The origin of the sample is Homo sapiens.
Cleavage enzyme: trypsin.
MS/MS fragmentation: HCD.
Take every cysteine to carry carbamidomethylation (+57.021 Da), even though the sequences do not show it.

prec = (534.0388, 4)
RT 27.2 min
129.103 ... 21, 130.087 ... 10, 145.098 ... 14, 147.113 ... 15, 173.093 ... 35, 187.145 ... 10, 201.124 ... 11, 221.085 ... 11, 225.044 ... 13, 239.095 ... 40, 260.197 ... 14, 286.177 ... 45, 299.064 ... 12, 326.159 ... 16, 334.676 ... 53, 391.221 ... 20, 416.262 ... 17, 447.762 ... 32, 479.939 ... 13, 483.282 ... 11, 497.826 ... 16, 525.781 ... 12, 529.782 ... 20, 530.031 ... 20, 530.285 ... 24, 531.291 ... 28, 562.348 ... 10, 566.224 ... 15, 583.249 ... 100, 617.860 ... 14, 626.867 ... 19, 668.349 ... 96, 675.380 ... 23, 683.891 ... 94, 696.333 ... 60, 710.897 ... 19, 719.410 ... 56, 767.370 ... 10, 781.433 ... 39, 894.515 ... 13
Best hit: [Gln->pyro-Glu]-QNNKDIANEEHKKIEVLK
Match confidence: 0.90
Competing matches: -
Chemical formula: C92H153N27O31; Monoisotopic mass: 2132.1226 Da; Error: +1.6 ppm; Matched intensity: 52%; Backbone bonds with an ion: 8 of 17; From protein: Testis-expressed protein 9 (TEX9, Q8N6V9); Residues: 318-335; Precursor neutral mass: 2132.126 Da
Assignments: 129.103 y1-H2O, 130.087 y1-NH3, 147.113 y1, 260.197 y2, 479.939 y12^3, 497.826 y8^2, 529.782 p-NH3^4, 530.031 p-NH3^4 iso1, 530.285 p-NH3^4 iso2, 562.348 y9^2, 566.224 b5-NH3, 583.249 b5, 617.860 y10-H2O^2, 626.867 y10^2, 675.380 y11-NH3^2, 683.891 y11^2, 696.333 b6, 710.897 y12-NH3^2, 719.410 y12^2, 767.370 b7